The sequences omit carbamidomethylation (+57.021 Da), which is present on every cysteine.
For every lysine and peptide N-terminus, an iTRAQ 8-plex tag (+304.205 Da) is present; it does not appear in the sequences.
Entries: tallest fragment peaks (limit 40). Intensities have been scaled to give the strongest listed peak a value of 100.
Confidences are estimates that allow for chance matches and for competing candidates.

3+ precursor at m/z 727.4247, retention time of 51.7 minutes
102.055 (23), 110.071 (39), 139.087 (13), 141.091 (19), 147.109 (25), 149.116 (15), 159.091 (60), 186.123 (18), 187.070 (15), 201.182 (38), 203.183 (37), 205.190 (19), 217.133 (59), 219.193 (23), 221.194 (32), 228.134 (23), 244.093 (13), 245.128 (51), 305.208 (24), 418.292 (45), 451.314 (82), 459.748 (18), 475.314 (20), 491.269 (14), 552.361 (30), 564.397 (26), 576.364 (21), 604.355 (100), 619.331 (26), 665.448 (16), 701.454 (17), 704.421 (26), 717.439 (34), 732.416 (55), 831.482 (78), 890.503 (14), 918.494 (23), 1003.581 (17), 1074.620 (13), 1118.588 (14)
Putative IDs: unknown
Measured neutral mass: 2179.252 Da

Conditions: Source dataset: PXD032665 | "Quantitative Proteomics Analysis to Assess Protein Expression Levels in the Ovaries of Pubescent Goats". The origin of the sample is Capra hircus. The proteins underwent trypsin digestion. The experiment used Q Exactive HF as its mass spectrometer.